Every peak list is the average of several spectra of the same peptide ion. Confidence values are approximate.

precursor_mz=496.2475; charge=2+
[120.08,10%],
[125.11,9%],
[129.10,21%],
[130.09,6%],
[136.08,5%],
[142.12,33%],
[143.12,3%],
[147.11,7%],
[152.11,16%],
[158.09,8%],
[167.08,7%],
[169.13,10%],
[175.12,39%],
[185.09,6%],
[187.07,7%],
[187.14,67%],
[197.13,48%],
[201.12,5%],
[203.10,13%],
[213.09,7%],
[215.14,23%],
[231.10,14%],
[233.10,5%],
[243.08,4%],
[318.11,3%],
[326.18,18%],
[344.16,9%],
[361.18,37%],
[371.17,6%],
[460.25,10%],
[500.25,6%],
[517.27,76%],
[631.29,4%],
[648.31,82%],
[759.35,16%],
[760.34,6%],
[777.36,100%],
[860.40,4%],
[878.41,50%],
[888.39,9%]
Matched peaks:
m/z 175.12: y1
m/z 361.18: y3
m/z 460.25: y4
m/z 517.27: y5
m/z 648.31: y6
m/z 777.36: y7
m/z 878.41: y8
m/z 215.14: b2
m/z 158.09: y1-17
m/z 344.16: y3-17
m/z 500.25: y5-17
m/z 759.35: y7-18
m/z 860.40: y8-18
m/z 197.13: b2-18
m/z 187.14: a2
m/z 187.07: internal-GE
m/z 203.10: internal-TE-28
m/z 213.09: internal-TE-18
m/z 231.10: internal-TE
m/z 318.11: internal-EMG
m/z 760.34: y7-18 isotope
Matches: {"LTEMGVGER": "very strong, 99%"}
Elemental formula: C40H70N12O15S
Calculated monoisotopic mass: 990.4804 Da

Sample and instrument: The sample is from Escherichia coli. The fragments were produced by HCD.